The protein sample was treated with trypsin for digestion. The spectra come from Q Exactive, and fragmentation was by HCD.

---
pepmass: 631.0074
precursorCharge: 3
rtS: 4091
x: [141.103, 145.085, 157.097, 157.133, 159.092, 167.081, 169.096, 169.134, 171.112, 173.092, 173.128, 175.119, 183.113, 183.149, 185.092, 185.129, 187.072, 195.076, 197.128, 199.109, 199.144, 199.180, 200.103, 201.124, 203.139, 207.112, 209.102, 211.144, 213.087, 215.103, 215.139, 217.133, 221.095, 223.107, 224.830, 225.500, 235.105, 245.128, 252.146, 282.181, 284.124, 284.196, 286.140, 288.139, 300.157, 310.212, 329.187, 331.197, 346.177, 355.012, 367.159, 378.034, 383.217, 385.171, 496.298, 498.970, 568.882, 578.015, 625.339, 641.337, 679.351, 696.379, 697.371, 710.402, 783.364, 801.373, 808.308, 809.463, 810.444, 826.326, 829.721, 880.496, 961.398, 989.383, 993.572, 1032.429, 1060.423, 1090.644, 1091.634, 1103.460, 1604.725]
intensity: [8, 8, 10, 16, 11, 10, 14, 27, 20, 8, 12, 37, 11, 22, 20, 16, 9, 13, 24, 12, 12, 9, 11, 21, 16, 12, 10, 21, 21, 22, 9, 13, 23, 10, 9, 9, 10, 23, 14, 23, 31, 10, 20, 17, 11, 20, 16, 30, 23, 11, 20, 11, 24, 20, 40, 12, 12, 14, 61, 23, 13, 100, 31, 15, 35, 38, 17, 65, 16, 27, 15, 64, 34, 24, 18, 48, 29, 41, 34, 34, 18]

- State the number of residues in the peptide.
  It contains 18 residues.

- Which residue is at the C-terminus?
  Arginine (R)

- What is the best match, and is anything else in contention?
  APGETPFTPLALAELAHR
Conf.: 99%

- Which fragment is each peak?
  141.103: a2
169.096: b2
175.119: y1
282.181: internal PLA
284.124: internal PGE
346.177: internal TPF
383.217: y3
385.171: internal PGET
496.298: y4
625.339: y5
679.351: y6-17
696.379: y6
783.364: b8-18
801.373: b8
809.463: y7
880.496: y8
993.572: y9
1090.644: y10

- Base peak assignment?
  mz=696.379; ion=y6; description=the last 6 residues (AELAHR), charge 1+